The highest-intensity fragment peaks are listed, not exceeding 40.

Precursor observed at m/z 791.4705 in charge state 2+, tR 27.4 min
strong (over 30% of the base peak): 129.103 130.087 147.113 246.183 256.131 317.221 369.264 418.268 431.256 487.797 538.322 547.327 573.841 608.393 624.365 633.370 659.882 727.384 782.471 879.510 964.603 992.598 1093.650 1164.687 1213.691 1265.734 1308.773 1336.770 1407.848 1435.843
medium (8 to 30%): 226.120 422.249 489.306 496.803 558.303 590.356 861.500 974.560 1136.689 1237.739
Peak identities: 147.113 (y1 +K) | 246.183 (y2 +V) | 317.221 (y3 +A) | 418.268 (y4 +T) | 489.306 (y5 +A) | 590.356 (y6 +T) | 974.560 (y10) | 1213.691 (y13 +PAA) | 369.264 (b3 +LVR) | 608.393 (b6 +PAA) | 879.510 (b9 +PSS) | 992.598 (b10 +I) | 496.803 (b10(2+)) | 1093.650 (b11 +T) | 547.327 (b11(2+)) | 1164.687 (b12 +A) | 1265.734 (b13 +T) | 633.370 (b13(2+)) | 1336.770 (b14 +A) | 1435.843 (b15 +V) | 129.103 (y1-18) | 130.087 (y1-17) | 861.500 (b9-18) | 431.256 (b9-18(2+)) | 487.797 (b10-18(2+)) | 538.322 (b11-18(2+)) | 573.841 (b12-18(2+)) | 624.365 (b13-18(2+)) | 659.882 (b14-18(2+)) | 964.603 (a10) | 1136.689 (a12) | 1237.739 (a13) | 1308.773 (a14) | 1407.848 (a15) | 782.471 (prec-18(2+)) | 256.131 (int. APS)
Top candidate: LVRPAAPSSITATAVK - 99%
PTMs: none; Theoretical neutral mass: 1580.9250 Da; Bond coverage: 9 of 15; Precursor neutral mass: 1580.926 Da; Order not shown by the fragments: L1-R3, P4-A6, P7-S9

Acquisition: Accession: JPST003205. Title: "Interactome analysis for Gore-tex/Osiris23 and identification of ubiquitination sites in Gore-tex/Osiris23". The sample material stems from Drosophila melanogaster. The sample: strain: Schneider 2 (S2) cells; material: cultured cells; medium: Sf-900II serum-free medium. enzyme=trypsin.